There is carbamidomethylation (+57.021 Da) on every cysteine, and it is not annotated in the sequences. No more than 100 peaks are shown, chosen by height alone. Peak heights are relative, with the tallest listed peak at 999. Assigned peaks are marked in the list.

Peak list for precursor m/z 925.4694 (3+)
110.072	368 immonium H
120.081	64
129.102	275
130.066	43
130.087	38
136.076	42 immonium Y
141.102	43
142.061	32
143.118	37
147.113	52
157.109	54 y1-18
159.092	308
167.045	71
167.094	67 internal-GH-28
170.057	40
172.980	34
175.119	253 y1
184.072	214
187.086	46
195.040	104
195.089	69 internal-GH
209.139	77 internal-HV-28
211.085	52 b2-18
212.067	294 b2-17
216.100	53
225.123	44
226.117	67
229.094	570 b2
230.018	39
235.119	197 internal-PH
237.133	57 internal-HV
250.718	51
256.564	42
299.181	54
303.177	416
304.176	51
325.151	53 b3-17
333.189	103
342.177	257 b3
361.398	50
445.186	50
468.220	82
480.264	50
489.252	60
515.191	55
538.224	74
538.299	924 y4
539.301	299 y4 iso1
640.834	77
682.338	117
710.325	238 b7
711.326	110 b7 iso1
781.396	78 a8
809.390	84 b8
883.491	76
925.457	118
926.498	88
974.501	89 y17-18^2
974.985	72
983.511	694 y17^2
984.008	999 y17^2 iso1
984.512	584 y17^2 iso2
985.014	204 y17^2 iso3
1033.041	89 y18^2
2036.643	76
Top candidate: NNISSGHVPHGPLTRPSEQLDYLSR
Estimated confidence: 90%
Chemical formula: C119H188N38O39
Precursor error: -1.2 ppm
Explained intensity: 67%
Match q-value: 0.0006
From protein: Double-stranded RNA-binding protein Staufen homolog 1 (STAU1, O95793)
Location: 474-498
Species: Homo sapiens

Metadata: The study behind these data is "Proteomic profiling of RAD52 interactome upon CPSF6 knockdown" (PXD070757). Organism of origin: Homo sapiens. Sample conditions: strain: HEK293T; material: cells; treatment: RAD52-FLAG bait; extract: anti-FLAG immunoprecipitation. The proteins underwent trypsin digestion. Mass spectrometer: Q Exactive. Fragmentation method: HCD.